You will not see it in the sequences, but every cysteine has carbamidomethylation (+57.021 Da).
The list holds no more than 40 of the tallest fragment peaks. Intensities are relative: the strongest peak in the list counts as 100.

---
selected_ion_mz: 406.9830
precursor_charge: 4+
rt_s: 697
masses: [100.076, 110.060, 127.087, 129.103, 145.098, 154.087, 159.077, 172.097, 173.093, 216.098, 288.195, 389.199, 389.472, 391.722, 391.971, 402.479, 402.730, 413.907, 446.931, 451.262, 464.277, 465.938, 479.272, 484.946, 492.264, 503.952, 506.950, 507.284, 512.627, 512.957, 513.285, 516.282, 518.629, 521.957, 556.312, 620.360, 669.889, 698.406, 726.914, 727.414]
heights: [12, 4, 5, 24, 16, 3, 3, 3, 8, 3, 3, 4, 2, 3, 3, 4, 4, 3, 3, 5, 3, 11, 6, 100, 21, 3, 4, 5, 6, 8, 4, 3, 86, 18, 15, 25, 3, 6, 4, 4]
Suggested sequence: ATGGVKKPHRYRPGT
P(correct): 0.99
Alternatives: nothing close
Modifications: none | Explained intensity: 72% | Backbone bonds with an ion: 8 of 14 | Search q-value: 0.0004 | Measured neutral mass: 1623.903 Da | Residues the ladder does not order: P8-R12, P13-T15
Fragment annotation: 145.10 [a2]; 159.08 [y2-H2O]; 173.09 [b2]; 216.10 [int. TGG]; 402.48 [prec-H2O++++]; 402.73 [prec-NH3++++]; 413.91 [y10+++]; 446.93 [y11+++]; 451.26 [b12+++]; 465.94 [y12+++]; 484.95 [y13+++]; 492.26 [y8++]; 518.63 [y14+++]; 556.31 [y9++]; 620.36 [y10++]; 669.89 [y11++]; 698.41 [y12++]; 726.91 [y13++]; 727.41 [y13++ iso1]

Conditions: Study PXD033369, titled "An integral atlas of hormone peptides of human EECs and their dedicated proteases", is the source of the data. The sample was prepared from Homo sapiens. Human ileum-derived organoids with doxycycline-inducible NEUROG3 were differentiated into enteroendocrine cells to study prohormone processing. CRISPR-Cas9 knockouts of hormone-processing proteases (PCSK1, PCSK2, PCSK1/PCSK2, CPE, CPB1 and others) were compared with parental and wild-type sibling clones by peptidomics of intracellular lysates and stimulated secretomes, in technical triplicates. Lysates: urea lysis, methanol/chloroform peptide extraction; supernatants acidified. Reduction/alkylation, Oasis HLB SPE. Nano-LC C18 (Poroshell 50 cm), 95 min gradient, Orbitrap Exploris 480 DDA, stepped HCD. The sample: genotype: wild type. Note that the peptides were measured with no protease digestion. The measurements were made on Orbitrap Exploris 480.